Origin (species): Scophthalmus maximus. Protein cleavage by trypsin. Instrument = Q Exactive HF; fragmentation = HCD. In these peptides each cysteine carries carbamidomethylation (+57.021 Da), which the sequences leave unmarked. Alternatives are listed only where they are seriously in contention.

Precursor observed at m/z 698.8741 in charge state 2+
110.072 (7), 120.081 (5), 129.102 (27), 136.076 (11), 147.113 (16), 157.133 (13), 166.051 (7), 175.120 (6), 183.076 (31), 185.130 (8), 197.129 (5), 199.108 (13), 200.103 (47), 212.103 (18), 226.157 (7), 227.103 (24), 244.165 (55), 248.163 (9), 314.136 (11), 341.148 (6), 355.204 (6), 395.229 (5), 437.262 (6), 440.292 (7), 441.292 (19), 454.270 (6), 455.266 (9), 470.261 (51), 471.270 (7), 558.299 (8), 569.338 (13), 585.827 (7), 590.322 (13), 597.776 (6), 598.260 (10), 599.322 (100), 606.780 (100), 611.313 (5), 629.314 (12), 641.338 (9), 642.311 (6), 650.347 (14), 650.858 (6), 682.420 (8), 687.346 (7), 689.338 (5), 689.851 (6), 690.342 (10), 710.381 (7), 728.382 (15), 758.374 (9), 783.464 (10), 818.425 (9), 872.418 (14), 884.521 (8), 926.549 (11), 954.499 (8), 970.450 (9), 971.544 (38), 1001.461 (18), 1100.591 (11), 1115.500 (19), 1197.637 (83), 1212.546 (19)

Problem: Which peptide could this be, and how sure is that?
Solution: AQPESTTLVPEPK (probable)

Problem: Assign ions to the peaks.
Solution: 147.113 = y1 | 244.165 = y2 | 470.261 = y4 | 569.338 = y5 | 682.420 = y6 | 783.464 = y7 | 884.521 = y8 | 971.544 = y9 | 1100.591 = y10 | 1197.637 = y11 | 599.322 = y11²⁺ | 200.103 = b2 | 129.102 = y1-H2O | 226.157 = y2-H2O | 355.204 = y3-H2O | 590.322 = y11-H2O²⁺ | 183.076 = b2-NH3 | 197.129 = internal-VP | 199.108 = internal-PE-CO | 227.103 = internal-PE | 314.136 = internal-PES | 629.314 = internal-PESTTL

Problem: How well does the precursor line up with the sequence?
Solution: m/z calculated: 698.8696. Resulting error: +6.5 ppm.

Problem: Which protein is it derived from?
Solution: Reticulon (SMAX5B_017757, A0A2U9CEZ8), residues 110 to 122 (not unique: other genes encoding it, 2).

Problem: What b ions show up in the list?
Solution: b2.

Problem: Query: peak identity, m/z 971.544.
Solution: mz=971.544; ion=y9; description=the last 9 residues (STTLVPEPK), charge 1+